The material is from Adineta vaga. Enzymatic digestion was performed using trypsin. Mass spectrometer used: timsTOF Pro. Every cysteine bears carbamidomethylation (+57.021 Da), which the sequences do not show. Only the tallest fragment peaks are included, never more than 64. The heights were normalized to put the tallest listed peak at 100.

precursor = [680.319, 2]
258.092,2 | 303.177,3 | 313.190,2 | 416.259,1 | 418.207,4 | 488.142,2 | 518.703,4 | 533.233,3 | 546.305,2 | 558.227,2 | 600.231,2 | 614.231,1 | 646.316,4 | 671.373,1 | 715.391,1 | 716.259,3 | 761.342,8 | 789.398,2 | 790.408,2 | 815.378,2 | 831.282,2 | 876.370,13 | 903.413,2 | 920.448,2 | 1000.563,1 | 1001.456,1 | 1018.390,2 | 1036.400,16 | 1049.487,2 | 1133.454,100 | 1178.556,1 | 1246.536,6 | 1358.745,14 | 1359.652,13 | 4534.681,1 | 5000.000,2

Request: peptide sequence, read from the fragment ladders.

Precursor record: m/z 680.319 | charge 2+ | neutral mass 1358.623 Da.

y series, C-terminal residue first, counted from water plus a proton (19.018):
y 303.177: +284.159 = perhaps Q + R (order unknown)
y 418.207: +115.030 = D
y 533.233: +115.026 = D
y 646.316: +113.083 = L/I
y 761.342: +115.026 = D
y 876.370: +115.028 = D
y 1036.400: +160.030 = C(+57.02)
y 1133.454: +97.054 = P
y 1246.536: +113.082 = L/I
How far from the last y ion to MH+? 113.09 = L/I

Sequence with mass gaps: LLPCDDLDD<284.159>. L stands for leucine or isoleucine, which have the same mass.

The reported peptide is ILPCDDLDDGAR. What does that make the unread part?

- GAR: calculated 284.160, observed 284.159
The peptide's calculated mass is 1358.614 Da.

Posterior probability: 99%
Peak labels:
1133.454 → y_10
1036.400 → y_9
876.370 → y_8
761.342 → y_7
1246.536 → y_11
646.316 → y_6
418.207 → y_4
518.703 → y_9 2+
533.233 → y_5
716.259 → int PCDDLD
303.177 → y_3
258.092 → int PC
488.142 → int PCDD
558.227 → y_10-H2O 2+
1018.390 → y_9-H2O